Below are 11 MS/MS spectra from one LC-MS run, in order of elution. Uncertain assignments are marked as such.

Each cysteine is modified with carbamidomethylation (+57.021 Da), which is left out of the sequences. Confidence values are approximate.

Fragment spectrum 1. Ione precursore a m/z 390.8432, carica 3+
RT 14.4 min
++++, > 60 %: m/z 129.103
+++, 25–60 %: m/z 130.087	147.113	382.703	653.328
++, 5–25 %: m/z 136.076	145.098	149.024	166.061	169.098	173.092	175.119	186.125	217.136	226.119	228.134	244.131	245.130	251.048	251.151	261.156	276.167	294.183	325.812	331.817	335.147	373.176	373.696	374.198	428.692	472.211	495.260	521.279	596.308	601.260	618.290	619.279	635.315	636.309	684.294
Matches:
  LHTAM(+15.99)EHCR | 0.90
Matched intensity: 9%; Measured neutral mass: 1169.508 Da; Residues whose order the peaks leave open: L1-H2, T3-M5
Annotation: 175.119 y(1) | 335.147 y(2) | 472.211 y(3) | 601.260 y(4) | 251.151 b(2) | 684.294 y(5)-CH4SO
Probable co-eluting peptide: KGTSFNK (2+), giving 147.113 y(1) | 186.125 b(2) | 261.156 y(2) | 495.260 y(4) | 596.308 y(5) | 635.315 b(6) | 653.328 y(6)

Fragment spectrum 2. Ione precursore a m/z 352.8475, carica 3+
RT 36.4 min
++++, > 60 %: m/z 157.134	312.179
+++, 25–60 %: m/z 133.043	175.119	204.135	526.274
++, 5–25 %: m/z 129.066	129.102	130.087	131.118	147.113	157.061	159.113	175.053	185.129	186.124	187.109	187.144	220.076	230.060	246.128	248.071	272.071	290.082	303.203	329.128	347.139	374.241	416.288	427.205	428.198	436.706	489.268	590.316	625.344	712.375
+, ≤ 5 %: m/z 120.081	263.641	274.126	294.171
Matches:
  ALCSVVDHR | 0.99
Matched intensity: 68%; Taxon: Bombyx mori; Measured neutral mass: 1055.521 Da; Residues whose order the peaks leave open: A1-L2
Annotation: 175.119 y(1) | 312.179 y(2) | 427.205 y(3) | 526.274 y(4) | 263.641 y(4)++ | 625.344 y(5) | 712.375 y(6) | 436.706 y(7)++ | 185.129 b(2) | 428.198 y(7)-NH3++ | 157.134 a(2) | 159.113 int(SV-CO) | 187.109 int(SV) | 220.076 int(CS-CO) | 230.060 int(CS-H2O) | 248.071 int(CS) | 329.128 int(CSV-H2O) | 347.139 int(CSV) | 133.043 C(cam) immonium

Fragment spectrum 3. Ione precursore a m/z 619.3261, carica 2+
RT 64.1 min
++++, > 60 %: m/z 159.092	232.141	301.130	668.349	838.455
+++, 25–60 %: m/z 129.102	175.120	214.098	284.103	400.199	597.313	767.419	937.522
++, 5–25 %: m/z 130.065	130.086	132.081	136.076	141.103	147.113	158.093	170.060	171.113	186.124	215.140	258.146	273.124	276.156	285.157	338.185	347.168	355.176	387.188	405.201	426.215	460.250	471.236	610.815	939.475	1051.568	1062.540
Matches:
  WNVAVAHIDGR | 0.99
Matched intensity: 72%; Measured neutral mass: 1236.638 Da; Residues whose order the peaks leave open: none
Annotation: 175.120 y(1) | 232.141 y(2) | 347.168 y(3) | 460.250 y(4) | 597.313 y(5) | 668.349 y(6) | 767.419 y(7) | 838.455 y(8) | 937.522 y(9) | 1051.568 y(10) | 301.130 b(2) | 400.199 b(3) | 471.236 b(4) | 158.093 y(1)-NH3 | 284.103 b(2)-NH3 | 610.815 precursor-NH3++ | 171.113 int(VA) | 285.157 int(NVA) | 159.092 W immonium

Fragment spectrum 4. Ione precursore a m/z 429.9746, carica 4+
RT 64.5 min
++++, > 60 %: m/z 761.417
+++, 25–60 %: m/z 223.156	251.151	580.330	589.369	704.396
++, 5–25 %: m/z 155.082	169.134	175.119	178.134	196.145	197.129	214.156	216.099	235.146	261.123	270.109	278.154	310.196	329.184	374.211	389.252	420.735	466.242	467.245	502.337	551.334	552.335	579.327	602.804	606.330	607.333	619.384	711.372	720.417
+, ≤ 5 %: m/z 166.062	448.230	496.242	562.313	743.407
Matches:
  YVLHPVFHEVYGEK | 0.60
Measured neutral mass: 1715.869 Da
Annotation: 496.242 y(4) | 602.804 y(10)++ | 235.146 a(2)

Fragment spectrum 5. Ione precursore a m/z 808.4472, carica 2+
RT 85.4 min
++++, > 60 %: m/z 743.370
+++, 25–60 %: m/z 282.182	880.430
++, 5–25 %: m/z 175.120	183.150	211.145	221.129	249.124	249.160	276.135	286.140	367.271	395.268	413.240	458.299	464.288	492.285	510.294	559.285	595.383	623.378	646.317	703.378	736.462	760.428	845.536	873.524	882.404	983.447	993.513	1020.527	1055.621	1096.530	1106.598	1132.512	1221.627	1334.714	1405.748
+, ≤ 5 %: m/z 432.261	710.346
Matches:
  PLAIDLLHPSPASER | 0.99
Matched intensity: 77%; Taxon: Bombyx mori; Measured neutral mass: 1614.880 Da; Residues whose order the peaks leave open: P1-L2, P11-E14
Annotation: 175.120 y(1) | 559.285 y(5) | 646.317 y(6) | 743.370 y(7) | 880.430 y(8) | 993.513 y(9) | 1106.598 y(10) | 1221.627 y(11) | 1334.714 y(12) | 1405.748 y(13) | 703.378 y(13)++ | 211.145 b(2) | 282.182 b(3) | 395.268 b(4) | 510.294 b(5) | 623.378 b(6) | 736.462 b(7) | 873.524 b(8) | 492.285 b(5)-H2O | 183.150 a(2) | 367.271 a(4) | 595.383 a(6) | 413.240 int(LAID)

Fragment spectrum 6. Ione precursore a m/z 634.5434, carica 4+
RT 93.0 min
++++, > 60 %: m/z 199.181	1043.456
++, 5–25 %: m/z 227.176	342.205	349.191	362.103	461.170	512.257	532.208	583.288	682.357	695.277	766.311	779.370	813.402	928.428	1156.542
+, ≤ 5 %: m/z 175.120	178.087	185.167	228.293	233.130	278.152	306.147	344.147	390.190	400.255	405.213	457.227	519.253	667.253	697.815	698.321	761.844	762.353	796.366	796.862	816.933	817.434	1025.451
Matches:
  MNVFHWHIVDDQSFPYQSER | 0.90
Matched intensity: 11%; Measured neutral mass: 2534.144 Da; Residues whose order the peaks leave open: M1-D11, S13-F14, P15-Y16, Q17-E19
Annotation: 175.120 y(1) | 519.253 y(4) | 779.370 y(6) | 390.190 y(6)++ | 697.815 b(11)++ | 761.844 b(12)++ | 762.353 y(6)-NH3 | 306.147 b(5)-H2O++ | 796.366 b(13)-H2O++ | 796.862 b(13)-NH3++ | 698.321 b(11)++ isotope
Probable co-eluting peptide: LIDDMVAYAMK (2+), giving 227.176 b(2) | 278.152 y(2) | 342.205 b(3) | 349.191 y(3) | 457.227 b(4) | 512.257 y(4) | 583.288 y(5) | 682.357 y(6) | 813.402 y(7) | 928.428 y(8) | 1043.456 y(9) | 1156.542 y(10)

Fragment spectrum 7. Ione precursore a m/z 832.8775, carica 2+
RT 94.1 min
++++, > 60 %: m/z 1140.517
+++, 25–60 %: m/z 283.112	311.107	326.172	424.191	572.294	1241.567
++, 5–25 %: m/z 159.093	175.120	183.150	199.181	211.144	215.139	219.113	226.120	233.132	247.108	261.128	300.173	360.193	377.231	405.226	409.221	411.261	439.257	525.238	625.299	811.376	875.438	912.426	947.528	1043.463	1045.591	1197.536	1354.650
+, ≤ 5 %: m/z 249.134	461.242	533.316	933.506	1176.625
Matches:
  M(+15.99)YLTPMTWSEAYR | 0.99
Matched intensity: 63%; Taxon: Bombyx mori; Measured neutral mass: 1663.740 Da; Residues whose order the peaks leave open: M1-Y2, S9-E10, A11-Y12
Annotation: 175.120 y(1) | 409.221 y(3) | 625.299 y(5) | 811.376 y(6) | 912.426 y(7) | 1043.463 y(8) | 1140.517 y(9) | 1241.567 y(10) | 1354.650 y(11) | 311.107 b(2) | 424.191 b(3) | 525.238 b(4) | 247.108 b(2)-CH4SO | 360.193 b(3)-CH4SO | 461.242 b(4)-CH4SO | 283.112 a(2) | 215.139 int(LT) | 159.093 W immonium

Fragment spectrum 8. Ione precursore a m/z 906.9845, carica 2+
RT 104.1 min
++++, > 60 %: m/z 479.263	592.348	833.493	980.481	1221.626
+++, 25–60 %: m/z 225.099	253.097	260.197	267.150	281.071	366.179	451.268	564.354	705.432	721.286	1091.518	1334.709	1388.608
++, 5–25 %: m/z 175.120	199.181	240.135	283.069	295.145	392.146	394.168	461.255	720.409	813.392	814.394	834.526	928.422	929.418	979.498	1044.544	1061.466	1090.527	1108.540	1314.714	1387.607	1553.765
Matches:
  LLDHILQPTMFEDIK | 0.90
Matched intensity: 63%; Measured neutral mass: 1811.954 Da; Residues whose order the peaks leave open: L1-H4, P8-D13, I14-K15
Annotation: 260.197 y(2) | 980.481 y(8) | 1108.540 y(9) | 1221.626 y(10) | 1334.709 y(11) | 479.263 b(4) | 592.348 b(5) | 705.432 b(6) | 833.493 b(7) | 1553.765 b(13) | 1090.527 y(9)-H2O | 1091.518 y(9)-NH3 | 461.255 b(4)-H2O | 199.181 a(2) | 451.268 a(4) | 564.354 a(5) | 366.179 int(LDH) | 392.146 int(FED) | 721.286 int(PTMFED)

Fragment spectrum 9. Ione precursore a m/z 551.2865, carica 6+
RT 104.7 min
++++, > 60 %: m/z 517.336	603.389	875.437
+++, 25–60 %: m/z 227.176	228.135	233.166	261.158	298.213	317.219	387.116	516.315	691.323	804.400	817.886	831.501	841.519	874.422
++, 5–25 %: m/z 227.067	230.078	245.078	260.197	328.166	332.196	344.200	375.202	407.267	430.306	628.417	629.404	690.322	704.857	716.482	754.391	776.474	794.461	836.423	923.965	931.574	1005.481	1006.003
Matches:
  EDIGINLHHYHWHLVYPFTANDLSIVAK | 0.60
Measured neutral mass: 3301.675 Da
Annotation: 317.219 y(3) | 430.306 y(4) | 517.336 y(5) | 245.078 b(2) | 227.067 b(2)-H2O | 875.437 b(8)-NH3 | 817.886 b(13)-H2O++ | 874.422 b(14)-H2O++ | 923.965 b(15)-H2O++

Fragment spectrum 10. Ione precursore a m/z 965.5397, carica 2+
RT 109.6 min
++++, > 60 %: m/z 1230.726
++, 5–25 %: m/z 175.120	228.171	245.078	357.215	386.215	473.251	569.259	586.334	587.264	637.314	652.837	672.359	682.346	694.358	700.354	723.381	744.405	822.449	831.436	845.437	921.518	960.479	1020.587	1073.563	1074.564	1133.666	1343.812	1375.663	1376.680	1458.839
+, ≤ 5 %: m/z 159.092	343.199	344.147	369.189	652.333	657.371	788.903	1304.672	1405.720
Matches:
  EDVKDLPLVVVSVAGAYR | 0.99
Matched intensity: 65%; Taxon: Bombyx mori; Measured neutral mass: 1929.065 Da; Residues whose order the peaks leave open: E1-D2, S12-Y17
Annotation: 175.120 y(1) | 723.381 y(7) | 822.449 y(8) | 921.518 y(9) | 1020.587 y(10) | 1133.666 y(11) | 1230.726 y(12) | 1343.812 y(13) | 1458.839 y(14) | 245.078 b(2) | 344.147 b(3) | 587.264 b(5) | 700.354 b(6) | 569.259 b(5)-H2O | 682.346 b(6)-H2O | 672.359 a(6) | 228.171 int(VK) | 343.199 int(DVK) | 357.215 int(KDL)

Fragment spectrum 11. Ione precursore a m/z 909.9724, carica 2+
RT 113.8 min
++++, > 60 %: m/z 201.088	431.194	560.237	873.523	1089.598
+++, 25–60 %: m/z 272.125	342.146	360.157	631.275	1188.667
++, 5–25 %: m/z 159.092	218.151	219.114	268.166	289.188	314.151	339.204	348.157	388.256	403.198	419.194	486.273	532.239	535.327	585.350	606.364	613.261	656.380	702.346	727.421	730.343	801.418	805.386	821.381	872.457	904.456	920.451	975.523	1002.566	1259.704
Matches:
  (-17.03)-QTFAEAVSEPGLAFVAAK | 0.99
Matched intensity: 88%; Measured neutral mass: 1817.930 Da; Residues whose order the peaks leave open: Q1-F3, P10-L12, A17-K18
Annotation: 218.151 y(2) | 289.188 y(3) | 388.256 y(4) | 535.327 y(5) | 606.364 y(6) | 873.523 y(9) | 1002.566 y(10) | 1089.598 y(11) | 1188.667 y(12) | 1259.704 y(13) | 360.157 b(3) | 431.194 b(4) | 560.237 b(5) | 631.275 b(6) | 730.343 b(7) | 342.146 b(3)-H2O | 613.261 b(6)-H2O | 403.198 a(4) | 532.239 a(5) | 702.346 a(7) | 201.088 int(AE) | 219.114 int(FA) | 268.166 int(PGL) | 272.125 int(AEA) | 339.204 int(PGLA) | 348.157 int(FAE) | 419.194 int(FAEA) | 486.273 int(PGLAF)

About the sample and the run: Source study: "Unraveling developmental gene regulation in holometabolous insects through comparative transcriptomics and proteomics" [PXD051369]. The origin of the sample is Bombyx mori. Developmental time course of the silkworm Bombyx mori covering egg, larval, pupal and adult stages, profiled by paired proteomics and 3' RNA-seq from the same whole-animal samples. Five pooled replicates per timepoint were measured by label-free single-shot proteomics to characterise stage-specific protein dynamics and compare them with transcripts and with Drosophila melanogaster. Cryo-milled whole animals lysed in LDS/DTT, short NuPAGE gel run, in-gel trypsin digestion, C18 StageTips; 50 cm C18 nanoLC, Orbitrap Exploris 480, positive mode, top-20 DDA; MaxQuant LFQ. Sample conditions: material: whole animal; time: pupa, day 3 post-pupation; stage: pupa. The peptides result from digestion with trypsin. Instrument: Orbitrap Exploris 480 (fragmentation by HCD).